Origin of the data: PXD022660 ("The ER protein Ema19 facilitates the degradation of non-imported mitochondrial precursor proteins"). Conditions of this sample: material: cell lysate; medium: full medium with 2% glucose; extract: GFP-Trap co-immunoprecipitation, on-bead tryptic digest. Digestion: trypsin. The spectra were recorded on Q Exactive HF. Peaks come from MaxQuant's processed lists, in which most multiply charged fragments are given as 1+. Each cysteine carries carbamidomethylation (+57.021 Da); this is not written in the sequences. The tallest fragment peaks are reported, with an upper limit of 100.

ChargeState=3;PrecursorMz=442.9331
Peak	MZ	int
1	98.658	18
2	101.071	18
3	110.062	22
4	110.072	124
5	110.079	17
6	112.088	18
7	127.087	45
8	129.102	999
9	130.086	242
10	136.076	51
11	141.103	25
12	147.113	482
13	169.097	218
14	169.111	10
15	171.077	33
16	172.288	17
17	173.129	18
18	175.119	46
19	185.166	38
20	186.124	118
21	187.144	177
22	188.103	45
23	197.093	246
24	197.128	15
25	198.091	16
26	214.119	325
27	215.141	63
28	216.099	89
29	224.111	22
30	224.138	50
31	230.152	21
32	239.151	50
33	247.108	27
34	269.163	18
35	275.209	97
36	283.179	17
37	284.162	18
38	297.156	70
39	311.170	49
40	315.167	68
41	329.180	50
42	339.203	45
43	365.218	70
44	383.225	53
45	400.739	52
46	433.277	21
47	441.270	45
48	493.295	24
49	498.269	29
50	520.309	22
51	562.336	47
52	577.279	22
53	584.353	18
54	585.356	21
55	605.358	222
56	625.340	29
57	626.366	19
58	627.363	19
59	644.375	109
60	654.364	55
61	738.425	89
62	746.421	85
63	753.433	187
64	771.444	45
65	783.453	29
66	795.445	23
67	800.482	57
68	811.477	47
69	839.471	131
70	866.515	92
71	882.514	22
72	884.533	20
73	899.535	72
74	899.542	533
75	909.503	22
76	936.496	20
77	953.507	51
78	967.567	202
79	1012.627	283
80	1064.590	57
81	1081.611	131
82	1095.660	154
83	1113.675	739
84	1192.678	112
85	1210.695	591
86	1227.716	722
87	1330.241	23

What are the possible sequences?
1. VNTLVRPNGTKK (0.99)

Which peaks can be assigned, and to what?
- y1, 147.113
- y2, 275.209
- y4, 433.277
- y6, 644.375
- y7++, 400.739
- y8, 899.542
- y9, 1012.627
- y10, 1113.675
- y11, 1227.716
- b2, 214.119
- b3, 315.167
- y1-H2O, 129.102
- y1-NH3, 130.086
- y6-H2O, 626.366
- y7-NH3, 783.453
- y8-NH3, 882.514
- y8-H2O++, 441.270
- y10-H2O, 1095.660
- y11-NH3, 1210.695
- y11-H2O++, 605.358
- b2-NH3, 197.093
- b3-H2O, 297.156
- a2, 186.124
- internal TL-CO, 187.144
- internal NT-CO, 188.103
- internal TL-H2O, 197.128
- internal TL, 215.141
- internal NT, 216.099
- internal TK, 230.152
- internal NTL-H2O, 311.170
- internal NTL, 329.180
- internal PNGTK, 498.269
- imm R-NH3, 112.088

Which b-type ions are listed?
b2 and b3.

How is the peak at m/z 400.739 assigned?
At m/z 400.739 the ion is y7++, which denotes the last 7 residues (RPNGTKK), charge 2+.

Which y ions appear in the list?
y1, y2, y4, y6, y7, y8, y9, y10 and y11.

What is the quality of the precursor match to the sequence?
The calculated m/z is 442.9333, so the error is -0.3 ppm.